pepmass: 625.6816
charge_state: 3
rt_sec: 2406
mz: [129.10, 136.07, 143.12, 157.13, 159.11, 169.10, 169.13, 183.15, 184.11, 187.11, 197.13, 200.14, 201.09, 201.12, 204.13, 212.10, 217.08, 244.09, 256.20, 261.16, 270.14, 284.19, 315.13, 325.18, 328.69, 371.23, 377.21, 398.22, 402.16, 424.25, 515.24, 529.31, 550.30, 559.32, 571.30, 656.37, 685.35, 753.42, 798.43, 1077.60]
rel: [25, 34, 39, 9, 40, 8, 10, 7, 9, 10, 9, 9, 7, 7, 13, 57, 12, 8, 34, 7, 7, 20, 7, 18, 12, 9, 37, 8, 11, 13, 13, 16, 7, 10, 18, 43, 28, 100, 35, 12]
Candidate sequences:
- [Carbamidomethyl]-ILSAENIPNLPPGGGLAGK, likely, 70%
Precursor neutral mass: 1874.023 Da
Explained peaks: 129.10 (y1-H2O), 143.12 (a1), 184.11 (int PN-CO), 187.11 (y2-NH3), 201.09 (int AE), 201.12 (int LS), 204.13 (y2), 212.10 (int PN), 244.09 (int EN), 256.20 (a2), 284.19 (b2), 315.13 (int AEN), 325.18 (int NIP), 328.69 (y8++), 371.23 (b3), 377.21 (y9++), 402.16 (int SAEN), 424.25 (b4-H2O), 559.32 (y7), 571.30 (b5), 656.37 (y8), 685.35 (b6), 753.42 (y9), 798.43 (b7), 1077.60 (y12)

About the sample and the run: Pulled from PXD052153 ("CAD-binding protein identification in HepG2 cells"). The sample was taken from Homo sapiens. The study asks how CAD (trifunctional carbamoyl-phosphate synthase, aspartate transcarbamoylase, dihydroorotase) promotes cancer cell proliferation. FLAG-tagged CAD was affinity-purified from stably expressing HepG2 cells, and co-purifying proteins were identified by tandem mass spectrometry. Conditions of this sample: strain: HepG2; material: cell lysate; genotype: stable expression of FLAG-tagged CAD; treatment: pull-down with bait FLAG-CAD; extract: anti-FLAG M2 affinity purification, on-bead tryptic digest. The peptides result from digestion with trypsin. Acquisition: HCD on Q Exactive.